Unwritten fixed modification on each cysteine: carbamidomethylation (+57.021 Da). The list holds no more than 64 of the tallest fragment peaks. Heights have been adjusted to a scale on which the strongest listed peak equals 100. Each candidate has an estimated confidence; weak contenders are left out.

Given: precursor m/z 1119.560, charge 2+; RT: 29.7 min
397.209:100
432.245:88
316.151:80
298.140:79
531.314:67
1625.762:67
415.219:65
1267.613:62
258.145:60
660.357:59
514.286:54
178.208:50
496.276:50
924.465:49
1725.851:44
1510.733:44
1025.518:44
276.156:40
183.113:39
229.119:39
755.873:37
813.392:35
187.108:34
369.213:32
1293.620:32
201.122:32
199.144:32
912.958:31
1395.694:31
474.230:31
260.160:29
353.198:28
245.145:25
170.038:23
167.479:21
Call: EVSVVVDDKNQTTYEVGVEK
Reliability: 0.99
Also possible: nothing close
Species: Flavobacterium johnsoniae
Neutral mass: 2237.105 Da
Order not shown by the fragments: E1-V2, N10-Q11, T13-Y14, G17-V18, E19-K20
Ion assignments: 276.16 = y2 +EK, 432.25 = y4 +GV, 531.31 = y5 +V, 660.36 = y6 +E, 924.47 = y8 +TY, 1025.52 = y9 +T, 1267.61 = y11 +NQ, 1395.69 = y12 +K, 1510.73 = y13 +D, 755.87 = y13^2+, 1625.76 = y14 +D, 813.39 = y14^2+, 229.12 = b2 +EV, 316.15 = b3 +S, 415.22 = b4 +V, 514.29 = b5 +V, 258.15 = y2-H2O, 298.14 = b3-H2O, 397.21 = b4-H2O, 496.28 = b5-H2O, 201.12 = a2, 187.11 = int VS, 199.14 = int VV

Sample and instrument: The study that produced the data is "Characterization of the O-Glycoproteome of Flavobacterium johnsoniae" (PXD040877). The sample under study is from Flavobacterium johnsoniae UW101. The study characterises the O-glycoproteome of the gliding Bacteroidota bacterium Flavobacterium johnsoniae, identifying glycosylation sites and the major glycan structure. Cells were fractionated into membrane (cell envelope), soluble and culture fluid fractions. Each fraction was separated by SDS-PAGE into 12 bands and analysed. Conditions of this sample: strain: UW101; extract: SDS-PAGE gel bands, trypsin digest. Protease used: trypsin. Recorded on Orbitrap Fusion Lumos.